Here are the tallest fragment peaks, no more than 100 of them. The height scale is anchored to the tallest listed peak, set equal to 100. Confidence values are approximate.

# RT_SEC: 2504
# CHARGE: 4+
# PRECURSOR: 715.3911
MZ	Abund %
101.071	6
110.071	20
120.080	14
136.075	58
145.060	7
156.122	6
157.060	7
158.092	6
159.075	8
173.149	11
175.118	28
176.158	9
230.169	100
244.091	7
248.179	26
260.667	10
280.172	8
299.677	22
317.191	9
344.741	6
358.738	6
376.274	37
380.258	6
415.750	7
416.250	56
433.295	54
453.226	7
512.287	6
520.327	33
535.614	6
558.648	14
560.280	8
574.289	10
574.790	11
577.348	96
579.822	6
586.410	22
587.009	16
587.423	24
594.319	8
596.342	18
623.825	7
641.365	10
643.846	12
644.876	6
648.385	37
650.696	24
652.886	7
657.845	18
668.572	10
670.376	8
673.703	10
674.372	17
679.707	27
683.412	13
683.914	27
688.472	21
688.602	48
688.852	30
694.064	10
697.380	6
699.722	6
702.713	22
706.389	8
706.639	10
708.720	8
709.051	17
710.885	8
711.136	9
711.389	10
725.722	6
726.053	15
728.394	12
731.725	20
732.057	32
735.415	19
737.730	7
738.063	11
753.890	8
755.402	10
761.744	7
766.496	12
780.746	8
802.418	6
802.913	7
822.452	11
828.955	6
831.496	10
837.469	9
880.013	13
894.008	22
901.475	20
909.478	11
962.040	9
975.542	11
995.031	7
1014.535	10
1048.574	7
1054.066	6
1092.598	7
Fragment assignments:
m/z 101.071: immonium Q
m/z 120.080: immonium F
m/z 136.075: immonium Y
m/z 145.060: int. GS
m/z 159.075: int. SA
m/z 230.169: whole tag
m/z 260.667: y3 2+
m/z 280.172: y4-H2O 2+
m/z 358.738: b2 2+
m/z 376.274: y1
m/z 416.250: b3 2+
m/z 433.295: y2
m/z 520.327: y3
m/z 558.648: b11 3+
m/z 577.348: y4
m/z 587.423: b1
m/z 596.342: b12 3+
m/z 648.385: y5
m/z 650.696: b13 3+
m/z 652.886: b7 2+
m/z 679.707: b14 3+
m/z 688.472: a2
m/z 708.720: b15 3+
m/z 709.051: b15 3+ iso1
m/z 710.885: p-H2O 4+
m/z 711.136: p-NH3 4+
m/z 711.389: p-NH3 4+ iso1
m/z 735.415: y6
m/z 737.730: b16 3+
m/z 738.063: b16 3+ iso1
m/z 822.452: y7
m/z 828.955: b11-NH3 2+
m/z 831.496: b3
m/z 837.469: b11 2+
m/z 894.008: b12 2+
m/z 909.478: y8
m/z 975.542: b13 2+
m/z 1014.535: y18 2+
m/z 1054.066: b15-NH3 2+
Proposed peptides:
* [TMT6plex]-K[TMT6plex]EDLFGRPSQGLYSSSAGSGK[TMT6plex] (almost certain, 99%)
Molecular formula: C117[13C]12H207N30[15N]3O39; Error: -6.6 ppm; Cleavages seen: 14 of 20; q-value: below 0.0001; Protein: E3 ubiquitin-protein ligase UBR5 (Ubr5, Q80TP3); Position in protein: 2057-2077; Neutral mass: 2857.535 Da; Order not shown by the fragments: L4-R7, P8-G11

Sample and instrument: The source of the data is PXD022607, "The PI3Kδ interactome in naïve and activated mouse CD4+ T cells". Sample from Mus musculus. Affinity purification of biotin-tagged PI3K p110δ from primary mouse CD4+ T cells, compared with control purifications from BirA-only mice, identifies the p110δ interactome. Purifications from unstimulated and TCR-stimulated cells were compared, and the interactome of naïve CD4+ T cells was compared with that of IL-2-expanded T cell blasts. Three independent experiments were TMT10plex-labelled and pooled. The sample: material: CD4+ T cell blasts; extract: streptavidin affinity purification; mixed: p110δ-AviTag vs control pull-down, unstimulated vs TCR-stimulated. For digestion, trypsin was used. The fragmentation method was HCD, and the measurements were made on Q Exactive Plus.